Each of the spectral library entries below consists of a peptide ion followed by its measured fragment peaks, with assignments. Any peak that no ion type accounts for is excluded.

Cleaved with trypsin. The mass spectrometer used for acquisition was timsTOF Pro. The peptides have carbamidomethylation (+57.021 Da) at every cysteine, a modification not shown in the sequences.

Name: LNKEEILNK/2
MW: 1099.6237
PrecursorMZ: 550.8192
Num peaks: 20
261.153 306 y2
339.199 154 b3-NH3
357.216 157 y3-NH3
372.173 389 internal EEI
374.237 411 y3
468.246 176 b4-NH3
487.324 184 y4
500.268 253 internal KEEI
501.229 265 internal NKEE
586.318 277 a5
596.294 549 b5-H2O
597.285 672 b5-NH3
614.315 999 b5
616.369 597 y5
710.370 659 b6-NH3
727.398 253 b6
728.374 250 y6-NH3
745.407 894 y6
873.500 641 y7
987.540 182 y8
Conf.: 99%

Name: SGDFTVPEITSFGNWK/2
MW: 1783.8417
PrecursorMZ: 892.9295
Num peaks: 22
260.085 33 b3
379.158 40 a4
407.158 21 b4
490.192 241 b5-H2O
504.255 47 y4
508.204 171 b5
579.277 83 a6
589.260 378 b6-H2O
589.794 38 y10++
590.298 53 y10++ isotope
607.271 152 b6
639.330 46 y11++
651.325 26 y5
738.354 100 y6
839.404 131 y7
952.486 50 y8
1081.531 27 y9
1161.565 25 y10-NH3
1178.583 999 y10
1277.648 27 y11
1278.657 36 y11 isotope
1378.701 34 y12
Conf.: 99%

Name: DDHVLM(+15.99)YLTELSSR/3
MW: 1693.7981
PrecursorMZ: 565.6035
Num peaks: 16
332.157 71 y3-NH3
349.185 63 y3
350.108 76 b3-H2O
368.121 371 b3
462.266 364 y4
467.188 331 b4
497.252 77 internal HVLM(+15.99)
525.234 66 internal M(+15.99)YLT
580.271 492 b5
591.307 371 y5
605.803 69 y10-H2O++
674.341 103 y6-H2O
692.354 999 y6
727.306 445 b6
787.432 152 y7-H2O
805.439 258 y7
Conf.: 99%